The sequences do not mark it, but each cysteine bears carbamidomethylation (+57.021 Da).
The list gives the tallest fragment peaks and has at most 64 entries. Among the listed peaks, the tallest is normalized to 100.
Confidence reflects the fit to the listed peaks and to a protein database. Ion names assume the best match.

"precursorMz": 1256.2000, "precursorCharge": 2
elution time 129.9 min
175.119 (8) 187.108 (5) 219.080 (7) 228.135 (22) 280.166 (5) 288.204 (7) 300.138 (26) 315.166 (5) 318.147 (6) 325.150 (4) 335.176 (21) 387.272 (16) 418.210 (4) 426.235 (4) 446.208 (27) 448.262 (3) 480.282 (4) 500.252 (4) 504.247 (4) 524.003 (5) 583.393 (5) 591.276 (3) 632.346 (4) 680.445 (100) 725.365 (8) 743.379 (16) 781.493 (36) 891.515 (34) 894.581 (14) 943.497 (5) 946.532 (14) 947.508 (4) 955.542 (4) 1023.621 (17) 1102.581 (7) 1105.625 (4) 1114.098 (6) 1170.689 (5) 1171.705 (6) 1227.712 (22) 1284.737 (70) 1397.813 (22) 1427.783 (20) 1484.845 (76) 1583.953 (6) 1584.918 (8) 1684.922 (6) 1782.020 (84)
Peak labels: 175.119 y1, 187.108 internal SV, 219.080 internal MS, 228.135 internal VQ, 288.204 y2, 300.138 internal MSV-H2O, 315.166 internal SVQ, 318.147 internal MSV, 387.272 y3, 426.235 internal VQPT, 446.208 internal MSVQ, 583.393 y5, 680.445 y6, 781.493 y7, 891.515 y17 2+, 894.581 y8, 946.532 y18-H2O 2+, 955.542 y18 2+, 1023.621 y9, 1170.689 y10, 1227.712 y11, 1284.737 y12, 1397.813 y13, 1484.845 y14, 1782.020 y17
Assignment: (+43.01)-LKMSVQPTVSLGGFEITPPVVLR
Match confidence: 0.98
Next best: none in contention
PTMs: carbamylation on the N-terminus
Theoretical neutral mass: 2510.3931 Da
Precursor error: -3.0 ppm
Organism: Homo sapiens
Measured neutral mass: 2510.385 Da
Order not fixed by the main ion series: L1-V5, P7-V9, P19-V20

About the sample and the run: The sample material stems from Homo sapiens. Frag. method: HCD.